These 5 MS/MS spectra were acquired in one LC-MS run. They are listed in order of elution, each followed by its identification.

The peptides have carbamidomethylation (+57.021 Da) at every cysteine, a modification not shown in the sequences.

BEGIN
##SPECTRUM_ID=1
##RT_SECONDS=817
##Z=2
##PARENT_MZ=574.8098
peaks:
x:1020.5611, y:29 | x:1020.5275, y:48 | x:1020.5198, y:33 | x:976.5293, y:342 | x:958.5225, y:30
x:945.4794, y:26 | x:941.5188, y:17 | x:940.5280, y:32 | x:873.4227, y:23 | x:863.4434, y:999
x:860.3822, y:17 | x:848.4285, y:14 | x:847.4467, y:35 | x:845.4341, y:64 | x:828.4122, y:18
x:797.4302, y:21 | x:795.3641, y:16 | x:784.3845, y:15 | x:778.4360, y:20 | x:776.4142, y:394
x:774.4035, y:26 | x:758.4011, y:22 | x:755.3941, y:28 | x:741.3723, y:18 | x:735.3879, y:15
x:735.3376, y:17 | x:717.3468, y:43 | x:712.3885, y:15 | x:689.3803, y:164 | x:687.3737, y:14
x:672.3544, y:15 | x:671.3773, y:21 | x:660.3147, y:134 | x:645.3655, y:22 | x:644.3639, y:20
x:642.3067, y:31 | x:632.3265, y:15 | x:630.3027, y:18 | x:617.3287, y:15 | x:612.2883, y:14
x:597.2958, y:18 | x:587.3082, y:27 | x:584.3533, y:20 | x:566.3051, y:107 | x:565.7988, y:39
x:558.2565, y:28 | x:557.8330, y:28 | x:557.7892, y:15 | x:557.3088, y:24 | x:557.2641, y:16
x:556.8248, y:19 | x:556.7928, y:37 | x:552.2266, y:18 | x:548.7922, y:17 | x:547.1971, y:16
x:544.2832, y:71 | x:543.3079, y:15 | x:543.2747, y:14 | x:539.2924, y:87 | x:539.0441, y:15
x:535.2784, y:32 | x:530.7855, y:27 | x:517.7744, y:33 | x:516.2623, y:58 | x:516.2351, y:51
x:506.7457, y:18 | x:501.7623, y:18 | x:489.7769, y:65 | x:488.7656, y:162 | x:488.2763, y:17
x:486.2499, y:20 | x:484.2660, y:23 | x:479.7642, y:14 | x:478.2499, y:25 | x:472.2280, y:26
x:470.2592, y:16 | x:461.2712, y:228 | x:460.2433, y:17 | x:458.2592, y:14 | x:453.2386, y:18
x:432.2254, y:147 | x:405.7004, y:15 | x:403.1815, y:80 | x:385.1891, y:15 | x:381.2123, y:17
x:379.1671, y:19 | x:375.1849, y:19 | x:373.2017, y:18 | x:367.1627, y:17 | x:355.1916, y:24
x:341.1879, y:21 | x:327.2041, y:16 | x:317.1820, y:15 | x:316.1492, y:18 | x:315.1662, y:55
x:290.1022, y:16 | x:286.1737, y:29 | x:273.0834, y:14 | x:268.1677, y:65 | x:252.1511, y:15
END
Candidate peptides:
1. ATLSSDIKEGK (prob. 0.99)
Modifications: none | Chemical formula: C48H85N13O19 | Theoretical neutral mass: 1147.6085 Da | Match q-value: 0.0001 | Neutral mass: 1147.605 Da | Residues whose order the peaks leave open: D6-I7, K8-E9
Fragment assignments: 268.1677 [b3-18]; 286.1737 [b3]; 315.1662 [y3-18]; 316.1492 [y3-17]; 355.1916 [b4-18]; 373.2017 [b4]; 403.1815 [int(LSSD)]; 432.2254 [y8^2]; 460.2433 [b5]; 461.2712 [y4]; 479.7642 [y9-18^2]; 488.7656 [y9^2]; 501.7623 [b10^2]; 530.7855 [y10-17^2]; 539.2924 [y10^2]; 557.2641 [b6-18]; 565.7988 [p-18^2]; 566.3051 [p-17^2]; 671.3773 [y6-18]; 672.3544 [y6-17]; 689.3803 [y6]; 758.4011 [y7-18]; 776.4142 [y7]; 845.4341 [y8-18]; 863.4434 [y8]; 945.4794 [b9]; 958.5225 [y9-18]; 976.5293 [y9]

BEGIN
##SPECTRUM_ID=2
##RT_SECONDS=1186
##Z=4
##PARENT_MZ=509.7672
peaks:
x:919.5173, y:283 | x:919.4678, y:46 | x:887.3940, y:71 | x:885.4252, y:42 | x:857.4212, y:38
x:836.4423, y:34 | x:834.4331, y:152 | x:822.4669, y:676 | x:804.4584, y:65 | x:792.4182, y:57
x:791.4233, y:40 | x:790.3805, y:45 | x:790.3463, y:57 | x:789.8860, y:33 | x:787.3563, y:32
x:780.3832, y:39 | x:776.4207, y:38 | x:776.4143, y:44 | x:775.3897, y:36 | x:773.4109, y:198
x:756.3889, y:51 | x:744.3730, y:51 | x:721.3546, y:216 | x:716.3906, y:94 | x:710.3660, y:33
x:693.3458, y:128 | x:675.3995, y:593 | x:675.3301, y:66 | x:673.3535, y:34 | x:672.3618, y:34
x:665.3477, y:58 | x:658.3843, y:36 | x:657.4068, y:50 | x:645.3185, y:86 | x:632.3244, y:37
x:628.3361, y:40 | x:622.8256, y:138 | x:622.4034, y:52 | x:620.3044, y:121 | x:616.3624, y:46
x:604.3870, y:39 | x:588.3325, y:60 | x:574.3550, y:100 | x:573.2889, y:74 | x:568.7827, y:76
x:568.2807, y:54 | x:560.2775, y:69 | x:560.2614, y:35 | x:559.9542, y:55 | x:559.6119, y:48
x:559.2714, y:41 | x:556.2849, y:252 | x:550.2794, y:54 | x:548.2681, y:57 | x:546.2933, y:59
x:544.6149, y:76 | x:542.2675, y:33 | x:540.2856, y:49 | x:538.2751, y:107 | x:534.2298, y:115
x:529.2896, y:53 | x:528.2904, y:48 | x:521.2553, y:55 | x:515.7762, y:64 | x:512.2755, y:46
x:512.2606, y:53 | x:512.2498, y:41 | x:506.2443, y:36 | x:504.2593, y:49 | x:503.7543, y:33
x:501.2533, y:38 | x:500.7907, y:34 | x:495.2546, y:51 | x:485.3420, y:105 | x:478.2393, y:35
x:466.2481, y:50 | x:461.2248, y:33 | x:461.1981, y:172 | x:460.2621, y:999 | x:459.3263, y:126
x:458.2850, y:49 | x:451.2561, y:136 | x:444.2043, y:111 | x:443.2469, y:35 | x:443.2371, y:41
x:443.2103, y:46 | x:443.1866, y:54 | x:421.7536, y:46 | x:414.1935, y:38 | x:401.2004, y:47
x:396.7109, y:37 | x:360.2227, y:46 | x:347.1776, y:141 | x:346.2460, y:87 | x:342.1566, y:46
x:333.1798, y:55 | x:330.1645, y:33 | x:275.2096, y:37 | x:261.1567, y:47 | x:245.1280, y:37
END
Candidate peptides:
1. HTIFGHVVDEKGQEVVNK (prob. 0.99)
Modifications: none | Chemical formula: C90H142N26O28 | Theoretical neutral mass: 2035.0487 Da | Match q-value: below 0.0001 | Neutral mass: 2035.040 Da | Residues whose order the peaks leave open: H1-G5, E14-V15, N17-K18
Fragment assignments: 261.1567 [y2]; 342.1566 [int(FGH)]; 347.1776 [b6^2]; 360.2227 [y3]; 396.7109 [b7^2]; 414.1935 [int(GQEV)]; 443.2103 [int(VVDE)]; 451.2561 [y8^2]; 503.7543 [b9^2]; 515.7762 [y9^2]; 528.2904 [a5]; 538.2751 [b5-18]; 556.2849 [b5]; 559.2714 [b10-18^2]; 559.6119 [b15^3]; 568.2807 [b10^2]; 568.7827 [b10^2 M+1]; 573.2889 [y10^2]; 588.3325 [y5]; 622.8256 [y11^2]; 632.3244 [b11^2]; 665.3477 [a6]; 672.3618 [y12^2]; 675.3301 [b6-18]; 693.3458 [b6]; 716.3906 [y6]; 756.3889 [y7-17]; 773.4109 [y7]; 780.3832 [b14-18^2]; 792.4182 [b7]; 834.4331 [y15-17^2]
Looks chimeric with: VPFTDIAKK [z=2] - 346.2460 [y3]; 459.3263 [y4]; 574.3550 [y5]; 673.3535 [b6]; 675.3995 [y6]; 822.4669 [y7]; 919.5173 [y8]

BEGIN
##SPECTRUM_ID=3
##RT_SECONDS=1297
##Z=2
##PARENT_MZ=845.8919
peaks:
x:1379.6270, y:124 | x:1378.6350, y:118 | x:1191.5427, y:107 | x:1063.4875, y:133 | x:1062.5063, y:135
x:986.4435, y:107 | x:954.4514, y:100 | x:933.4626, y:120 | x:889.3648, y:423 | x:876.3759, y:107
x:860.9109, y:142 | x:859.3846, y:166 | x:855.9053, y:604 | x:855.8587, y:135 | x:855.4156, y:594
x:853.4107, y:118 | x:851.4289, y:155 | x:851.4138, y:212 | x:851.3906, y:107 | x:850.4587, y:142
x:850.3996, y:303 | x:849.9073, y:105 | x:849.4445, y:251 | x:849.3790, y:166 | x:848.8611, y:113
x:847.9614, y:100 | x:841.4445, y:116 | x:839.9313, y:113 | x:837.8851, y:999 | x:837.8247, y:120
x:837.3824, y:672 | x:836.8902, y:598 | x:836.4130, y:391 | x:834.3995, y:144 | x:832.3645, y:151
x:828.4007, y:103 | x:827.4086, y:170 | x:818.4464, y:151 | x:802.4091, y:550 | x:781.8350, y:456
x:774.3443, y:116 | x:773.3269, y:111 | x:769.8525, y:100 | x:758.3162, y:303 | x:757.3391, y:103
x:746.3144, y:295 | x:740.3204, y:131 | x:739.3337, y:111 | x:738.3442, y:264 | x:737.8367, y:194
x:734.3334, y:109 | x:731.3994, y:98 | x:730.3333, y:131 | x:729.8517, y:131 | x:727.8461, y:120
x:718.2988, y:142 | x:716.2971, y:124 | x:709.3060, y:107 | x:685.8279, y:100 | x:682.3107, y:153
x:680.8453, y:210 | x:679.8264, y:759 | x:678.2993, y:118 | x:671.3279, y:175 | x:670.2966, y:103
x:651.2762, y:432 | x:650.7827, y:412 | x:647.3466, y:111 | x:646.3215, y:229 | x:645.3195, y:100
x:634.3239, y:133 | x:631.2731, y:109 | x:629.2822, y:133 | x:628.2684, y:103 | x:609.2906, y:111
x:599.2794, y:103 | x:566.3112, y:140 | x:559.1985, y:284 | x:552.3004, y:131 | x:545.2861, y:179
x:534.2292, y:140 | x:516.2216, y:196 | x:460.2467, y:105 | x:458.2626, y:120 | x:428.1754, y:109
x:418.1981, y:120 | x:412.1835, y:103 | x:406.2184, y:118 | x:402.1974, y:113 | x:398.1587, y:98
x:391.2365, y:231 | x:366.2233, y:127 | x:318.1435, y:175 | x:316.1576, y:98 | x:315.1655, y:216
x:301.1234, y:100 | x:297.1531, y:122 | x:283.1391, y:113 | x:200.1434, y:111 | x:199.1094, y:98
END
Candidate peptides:
1. KANGEEEMPANEMLK (prob. 0.99)
Modifications: none | Chemical formula: C69H115N19O26S2 | Theoretical neutral mass: 1689.7702 Da | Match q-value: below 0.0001 | Neutral mass: 1689.769 Da | Residues whose order the peaks leave open: N3-E5, N11-E12, L14-K15
Fragment assignments: 283.1391 [int(PAN)]; 297.1531 [b3-17]; 391.2365 [y3]; 412.1835 [int(PANE)]; 629.2822 [b6]; 634.3239 [y5]; 650.7827 [b12^2]; 716.2971 [b13^2]; 740.3204 [b7-18]; 746.3144 [y13^2]; 773.3269 [y14-17^2]; 781.8350 [y14^2]; 802.4091 [y7]; 836.8902 [p-18^2]; 837.3824 [p-17^2]; 837.8851 [p-17^2 M+1]; 889.3648 [b8]; 933.4626 [y8]; 986.4435 [b9]; 1062.5063 [y9]; 1191.5427 [y10]

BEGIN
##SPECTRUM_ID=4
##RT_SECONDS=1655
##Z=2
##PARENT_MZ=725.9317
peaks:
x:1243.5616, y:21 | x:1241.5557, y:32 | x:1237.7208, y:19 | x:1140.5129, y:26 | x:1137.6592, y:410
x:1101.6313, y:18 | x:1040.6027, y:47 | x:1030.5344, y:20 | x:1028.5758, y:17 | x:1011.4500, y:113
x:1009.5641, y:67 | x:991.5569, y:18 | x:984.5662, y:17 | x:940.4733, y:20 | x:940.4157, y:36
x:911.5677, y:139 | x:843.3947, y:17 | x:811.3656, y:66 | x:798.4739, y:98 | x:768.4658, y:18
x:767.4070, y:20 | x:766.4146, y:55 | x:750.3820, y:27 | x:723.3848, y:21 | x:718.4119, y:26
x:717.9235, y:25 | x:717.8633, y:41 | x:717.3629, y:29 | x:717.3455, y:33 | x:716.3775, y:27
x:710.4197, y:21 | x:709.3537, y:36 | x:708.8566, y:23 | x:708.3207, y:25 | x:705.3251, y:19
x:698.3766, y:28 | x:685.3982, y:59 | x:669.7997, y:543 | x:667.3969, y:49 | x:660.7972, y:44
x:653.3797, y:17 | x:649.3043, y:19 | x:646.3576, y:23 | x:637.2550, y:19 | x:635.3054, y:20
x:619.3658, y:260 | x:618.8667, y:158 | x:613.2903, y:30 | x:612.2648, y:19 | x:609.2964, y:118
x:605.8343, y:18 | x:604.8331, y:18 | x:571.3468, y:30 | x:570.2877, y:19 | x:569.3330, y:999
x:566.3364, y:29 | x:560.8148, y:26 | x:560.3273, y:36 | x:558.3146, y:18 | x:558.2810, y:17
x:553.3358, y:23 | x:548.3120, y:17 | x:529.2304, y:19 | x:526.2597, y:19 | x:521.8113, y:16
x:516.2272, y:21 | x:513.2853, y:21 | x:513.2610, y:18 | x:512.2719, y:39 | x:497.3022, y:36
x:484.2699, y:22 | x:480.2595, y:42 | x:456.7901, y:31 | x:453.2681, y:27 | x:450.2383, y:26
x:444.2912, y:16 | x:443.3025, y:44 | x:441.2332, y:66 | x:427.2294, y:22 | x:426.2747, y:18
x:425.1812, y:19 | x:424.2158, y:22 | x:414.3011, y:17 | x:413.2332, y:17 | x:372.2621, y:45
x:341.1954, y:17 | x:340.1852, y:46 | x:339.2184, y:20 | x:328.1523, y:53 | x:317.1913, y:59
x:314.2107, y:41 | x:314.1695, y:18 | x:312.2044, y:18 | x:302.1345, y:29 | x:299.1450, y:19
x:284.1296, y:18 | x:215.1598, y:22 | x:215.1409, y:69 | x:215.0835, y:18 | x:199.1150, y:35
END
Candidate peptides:
1. TIVPEIINQAPKK (prob. 0.99)
Modifications: none | Chemical formula: C66H115N17O19 | Theoretical neutral mass: 1449.8555 Da | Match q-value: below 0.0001 | Neutral mass: 1449.849 Da | Residues whose order the peaks leave open: T1-I2, P11-K13
Fragment assignments: 215.1409 [b2]; 314.2107 [b3]; 340.1852 [int(PEI)]; 372.2621 [y3]; 426.2747 [y4-17]; 427.2294 [int(INQA)]; 443.3025 [y4]; 453.2681 [int(PEII)]; 560.3273 [y10-18^2]; 560.8148 [y10-17^2]; 569.3330 [y10^2]; 571.3468 [y5]; 618.8667 [y11^2]; 653.3797 [b6]; 685.3982 [y6]; 798.4739 [y7]; 911.5677 [y8]; 991.5569 [b9-17]; 1040.6027 [y9]; 1137.6592 [y10]

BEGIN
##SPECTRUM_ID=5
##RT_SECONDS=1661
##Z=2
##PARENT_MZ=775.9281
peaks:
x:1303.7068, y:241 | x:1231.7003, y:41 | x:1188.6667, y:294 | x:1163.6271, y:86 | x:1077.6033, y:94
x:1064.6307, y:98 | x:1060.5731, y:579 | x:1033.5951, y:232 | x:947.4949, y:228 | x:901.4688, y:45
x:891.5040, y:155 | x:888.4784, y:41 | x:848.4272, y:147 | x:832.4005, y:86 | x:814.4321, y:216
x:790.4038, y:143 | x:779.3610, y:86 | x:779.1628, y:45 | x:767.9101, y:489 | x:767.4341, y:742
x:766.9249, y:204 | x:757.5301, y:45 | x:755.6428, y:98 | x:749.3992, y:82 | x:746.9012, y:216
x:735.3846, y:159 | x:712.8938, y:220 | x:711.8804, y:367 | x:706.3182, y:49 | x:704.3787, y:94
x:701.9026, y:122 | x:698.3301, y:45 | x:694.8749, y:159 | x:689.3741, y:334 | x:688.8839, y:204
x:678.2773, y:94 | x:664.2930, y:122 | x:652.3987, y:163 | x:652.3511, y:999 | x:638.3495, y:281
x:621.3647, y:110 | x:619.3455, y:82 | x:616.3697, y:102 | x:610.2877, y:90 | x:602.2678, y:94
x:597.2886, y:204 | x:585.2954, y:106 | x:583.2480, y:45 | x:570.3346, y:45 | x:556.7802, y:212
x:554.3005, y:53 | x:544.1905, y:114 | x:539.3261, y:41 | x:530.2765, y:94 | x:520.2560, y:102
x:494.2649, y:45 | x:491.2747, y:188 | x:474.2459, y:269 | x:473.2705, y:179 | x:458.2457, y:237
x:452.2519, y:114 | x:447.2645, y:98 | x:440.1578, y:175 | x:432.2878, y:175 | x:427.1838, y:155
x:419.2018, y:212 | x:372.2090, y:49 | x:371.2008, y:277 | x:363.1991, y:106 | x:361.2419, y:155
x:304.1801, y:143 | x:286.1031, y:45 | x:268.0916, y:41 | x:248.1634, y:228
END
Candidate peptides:
1. RVDYLSNVLKDTK (prob. 0.99)
Modifications: none | Chemical formula: C68H115N19O22 | Theoretical neutral mass: 1549.8464 Da | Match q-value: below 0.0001 | Neutral mass: 1549.842 Da | Residues whose order the peaks leave open: R1-D3, Y4-N7, T12-K13
Fragment assignments: 248.1634 [y2]; 371.2008 [b3]; 473.2705 [y4-18]; 474.2459 [b8^2]; 491.2747 [y4]; 652.3511 [b11^2]; 688.8839 [y12-18^2]; 689.3741 [y12-17^2]; 766.9249 [p-18^2]; 848.4272 [b7]; 947.4949 [b8]; 1060.5731 [b9]; 1163.6271 [y10-17]; 1188.6667 [b10]; 1303.7068 [b11]

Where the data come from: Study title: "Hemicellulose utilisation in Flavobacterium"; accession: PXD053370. The origin of the sample is Flavobacterium sp. F52. Cultures harvested at mid-late growth, lysed by boiling in LDS buffer, single SDS-PAGE gel band excised, reduced/alkylated, trypsin digested; nanoLC-ESI-MS/MS on Orbitrap Fusion, 60 min gradient, 25 cm column; MaxQuant LFQ. Conditions of this sample: strain: DSM2064 (UW101); material: whole cells; medium: minimal A medium with glucose. Proteolytic enzyme: trypsin. Spectrometer: Orbitrap Fusion.